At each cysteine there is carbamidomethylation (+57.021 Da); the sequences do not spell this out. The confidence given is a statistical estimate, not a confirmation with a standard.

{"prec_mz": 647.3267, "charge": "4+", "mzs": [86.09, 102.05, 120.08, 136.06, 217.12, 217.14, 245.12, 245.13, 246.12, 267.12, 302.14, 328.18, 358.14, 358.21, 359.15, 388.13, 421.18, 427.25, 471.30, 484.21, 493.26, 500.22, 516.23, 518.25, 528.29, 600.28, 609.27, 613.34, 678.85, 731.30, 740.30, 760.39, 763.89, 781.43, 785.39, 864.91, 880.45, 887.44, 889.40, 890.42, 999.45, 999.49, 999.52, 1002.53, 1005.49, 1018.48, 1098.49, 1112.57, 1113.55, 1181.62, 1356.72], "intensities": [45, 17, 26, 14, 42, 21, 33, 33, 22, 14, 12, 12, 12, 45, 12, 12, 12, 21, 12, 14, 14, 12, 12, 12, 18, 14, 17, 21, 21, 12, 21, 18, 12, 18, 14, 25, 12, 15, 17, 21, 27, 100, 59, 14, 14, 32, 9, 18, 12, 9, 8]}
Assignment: MIICLEEEVLPFIPSASEHMLK
Reliability: fairly high, 90%
Modified residues: only the fixed ones
Chemical formula: C116H188N26O34S3
Calculated mass: 2585.2943 Da
Bond coverage: 9 of 21
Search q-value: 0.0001
From protein: Exportin-T (XPOT, O43592)
Protein's organism: Homo sapiens
Precursor neutral mass: 2585.278 Da
Fragment matches:
999.49  y9
358.21  b3
245.13  b2
678.85  y12(2+)
217.14  a2
1112.57  y10
528.29  y4
760.39  b6
889.40  b7
518.25  b4
388.13  internal EEE
1356.72  y12

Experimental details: Species of origin: Homo sapiens. Experimental condition: strain: 201B7 induced pluripotent stem cell line (passage 32); material: cell lysate tryptic digest. Protein cleavage by trypsin. Measurements were performed with TripleTOF 5600 as the instrument.